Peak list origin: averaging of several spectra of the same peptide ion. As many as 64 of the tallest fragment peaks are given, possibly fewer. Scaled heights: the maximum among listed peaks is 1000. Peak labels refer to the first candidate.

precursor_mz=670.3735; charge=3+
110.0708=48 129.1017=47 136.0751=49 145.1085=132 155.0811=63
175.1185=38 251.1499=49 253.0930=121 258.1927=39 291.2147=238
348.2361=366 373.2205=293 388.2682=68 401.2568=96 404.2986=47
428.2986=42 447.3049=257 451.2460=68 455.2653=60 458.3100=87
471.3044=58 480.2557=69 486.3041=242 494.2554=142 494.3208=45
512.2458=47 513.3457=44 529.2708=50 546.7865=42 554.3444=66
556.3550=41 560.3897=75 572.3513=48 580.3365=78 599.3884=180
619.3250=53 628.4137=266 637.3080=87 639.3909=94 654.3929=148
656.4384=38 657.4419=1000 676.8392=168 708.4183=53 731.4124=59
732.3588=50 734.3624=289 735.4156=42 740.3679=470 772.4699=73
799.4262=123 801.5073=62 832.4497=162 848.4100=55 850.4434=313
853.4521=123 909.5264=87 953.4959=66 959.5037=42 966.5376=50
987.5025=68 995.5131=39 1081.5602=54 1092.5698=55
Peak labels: 291.2147 y1+ +K[iTRAQ4plex] | 348.2361 y2+ +G | 447.3049 y3+ +V | 560.3897 y4+ +L | 657.4419 y5+ +P | 772.4699 y6+ +D | 909.5264 y7+ +H | 455.2653 y7++ | 580.3365 y9++ +HI | 471.3044 b3+ +[iTRAQ4plex]-VLN | 572.3513 b4+ +T | 735.4156 b5+ +Y | 850.4434 b6+ +D | 987.5025 b7+ +H | 494.2554 b7++ | 619.3250 b9++ +IH | 676.8392 b10++ +D | 554.3444 b4-H2O+ | 959.5037 a7+ | 251.1499 internal HI | 253.0930 internal DH | 110.0708 H immonium | 136.0751 Y immonium | 145.1085 whole tag
Best candidate: [iTRAQ4plex]-VLNTYDHIHDPLVGK[iTRAQ4plex]
Match confidence: 99%
Other possibilities: none close
Mods: an iTRAQ 4-plex tag on the N-terminus and an iTRAQ 4-plex tag on K15
Chemical formula: C86[13C]6H145N23[15N]2O25
Theoretical neutral mass: 2008.0985 Da
Intensity explained: 48%
Backbone bonds with an ion: 12 of 14
Order not fixed by the main ion series: V1-N3

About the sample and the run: Origin (species): Plasmodium falciparum. Fragmentation was done with HCD.